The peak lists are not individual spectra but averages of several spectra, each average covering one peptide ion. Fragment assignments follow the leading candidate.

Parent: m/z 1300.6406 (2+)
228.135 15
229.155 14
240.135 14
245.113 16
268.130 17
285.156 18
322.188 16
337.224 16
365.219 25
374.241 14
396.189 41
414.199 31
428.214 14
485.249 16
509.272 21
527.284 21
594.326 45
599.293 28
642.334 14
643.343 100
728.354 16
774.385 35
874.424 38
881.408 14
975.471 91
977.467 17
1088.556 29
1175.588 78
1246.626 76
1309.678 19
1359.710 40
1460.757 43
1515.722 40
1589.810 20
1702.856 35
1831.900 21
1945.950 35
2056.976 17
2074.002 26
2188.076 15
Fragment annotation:
228.135 → internal VQ
268.130 → b3-H2O
285.156 → internal GVQ
322.188 → y2
396.189 → b4-H2O
414.199 → b4
485.249 → y3
509.272 → b5-H2O
527.284 → b5
599.293 → y4
874.424 → y6
881.408 → b8-NH3
975.471 → y7
1088.556 → y8
1175.588 → y9
1246.626 → y10
1359.710 → y11
1460.757 → y12
1702.856 → y14
1831.900 → y15
1945.950 → y16
2056.976 → y17-NH3
2074.002 → y17
Best candidate: EGVQIQNENQTLASITFQNYFR
Probability correct: 0.99
Molecular formula: C114H174N32O38; Intensity explained: 64%; Backbone bonds with an ion: 15 of 21; From protein: Protein translocase subunit SecA (secA, P10408); Residues: 361-382; Protein's organism: Escherichia coli; Order not shown by the fragments: E1-Q4, N9-Q10, F17-Q18, F21-R22

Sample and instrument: The origin of the sample is Escherichia coli. The data were collected using HCD fragmentation.